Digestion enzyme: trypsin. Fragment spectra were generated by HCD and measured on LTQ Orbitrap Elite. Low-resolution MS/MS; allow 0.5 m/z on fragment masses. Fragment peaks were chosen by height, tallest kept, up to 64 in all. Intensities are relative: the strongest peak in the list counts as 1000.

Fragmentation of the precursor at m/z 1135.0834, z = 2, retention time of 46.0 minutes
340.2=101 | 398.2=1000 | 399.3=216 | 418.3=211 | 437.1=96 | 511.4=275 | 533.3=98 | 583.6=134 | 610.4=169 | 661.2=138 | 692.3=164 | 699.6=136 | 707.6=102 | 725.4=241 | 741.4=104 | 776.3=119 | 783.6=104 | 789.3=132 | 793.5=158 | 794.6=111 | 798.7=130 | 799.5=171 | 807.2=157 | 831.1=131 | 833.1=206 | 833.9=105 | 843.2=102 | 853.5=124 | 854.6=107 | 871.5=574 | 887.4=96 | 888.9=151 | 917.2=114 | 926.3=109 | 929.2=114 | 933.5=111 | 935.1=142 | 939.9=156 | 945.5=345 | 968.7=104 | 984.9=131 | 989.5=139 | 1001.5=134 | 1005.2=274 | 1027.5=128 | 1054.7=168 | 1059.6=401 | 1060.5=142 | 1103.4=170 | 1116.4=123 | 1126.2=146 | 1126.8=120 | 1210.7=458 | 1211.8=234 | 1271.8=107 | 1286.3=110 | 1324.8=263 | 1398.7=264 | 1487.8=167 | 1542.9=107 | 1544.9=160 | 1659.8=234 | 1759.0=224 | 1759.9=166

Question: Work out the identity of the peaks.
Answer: 398.2 is b3+; 399.3 is b3+ M+1; 418.3 is y4+; 511.4 is b4+; 533.3 is y5+; 610.4 is b5+; 661.2 is y6+; 725.4 is b6+; 853.5 is y8-H2O+; 871.5 is y8+; 945.5 is b8+; 1005.2 is y18++; 1059.6 is b9+; 1060.5 is b9+ M+1; 1126.2 is precursor-H2O++; 1210.7 is y11+; 1211.8 is y11+ M+1; 1324.8 is y12+; 1398.7 is b12+; 1487.8 is y13+; 1544.9 is y14+; 1659.8 is y15+; 1759.0 is y16+; 1759.9 is y16+ M+1

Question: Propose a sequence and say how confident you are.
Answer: {"IFHIVDGYNPQNPIQDGTIK": "99%"}